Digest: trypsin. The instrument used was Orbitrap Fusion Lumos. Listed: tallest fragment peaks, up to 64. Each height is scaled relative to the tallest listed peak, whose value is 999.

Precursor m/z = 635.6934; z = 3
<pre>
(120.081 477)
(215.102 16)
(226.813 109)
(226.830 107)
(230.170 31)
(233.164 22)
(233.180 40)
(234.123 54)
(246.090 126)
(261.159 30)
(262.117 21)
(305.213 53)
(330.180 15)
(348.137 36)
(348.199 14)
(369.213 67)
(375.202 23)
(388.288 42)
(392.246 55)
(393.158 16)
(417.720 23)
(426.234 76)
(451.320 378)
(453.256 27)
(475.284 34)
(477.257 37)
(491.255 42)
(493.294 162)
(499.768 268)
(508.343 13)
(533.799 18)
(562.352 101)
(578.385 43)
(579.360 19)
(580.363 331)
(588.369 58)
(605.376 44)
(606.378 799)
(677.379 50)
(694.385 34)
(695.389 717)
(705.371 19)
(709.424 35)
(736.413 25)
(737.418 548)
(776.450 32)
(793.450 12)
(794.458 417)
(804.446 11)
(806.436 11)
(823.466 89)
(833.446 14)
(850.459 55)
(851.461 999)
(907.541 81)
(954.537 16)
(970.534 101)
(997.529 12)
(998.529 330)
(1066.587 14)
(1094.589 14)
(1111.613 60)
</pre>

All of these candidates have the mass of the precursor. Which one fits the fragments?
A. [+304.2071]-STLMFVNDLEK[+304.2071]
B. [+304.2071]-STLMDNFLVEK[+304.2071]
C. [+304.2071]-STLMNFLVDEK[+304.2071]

The answer is C. Matching b and y ions: 6 for A, 6 for B and 13 for C.

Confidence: 99%
What each peak is:
120.08: F immonium
215.10: internal VD
233.16: internal FL-CO
234.12: internal NF-CO
246.09: internal MN
261.16: internal FL
262.12: internal NF
305.21: cleaved tag
348.20: y3++
375.20: internal NFL
392.25: b1+
393.16: internal MNF
451.32: y1+
475.28: b2-H2O+
493.29: b2+
562.35: y2-H2O+
578.39: a3+
580.36: y2+
588.37: b3-H2O+
606.38: b3+
677.38: y3-H2O+
695.39: y3+
709.42: a4+
737.42: b4+
776.45: y4-H2O+
794.46: y4+
823.47: a5+
833.45: b5-H2O+
851.46: b5+
907.54: y5+
970.53: a6+
998.53: b6+
1094.59: b7-NH3+
1111.61: b7+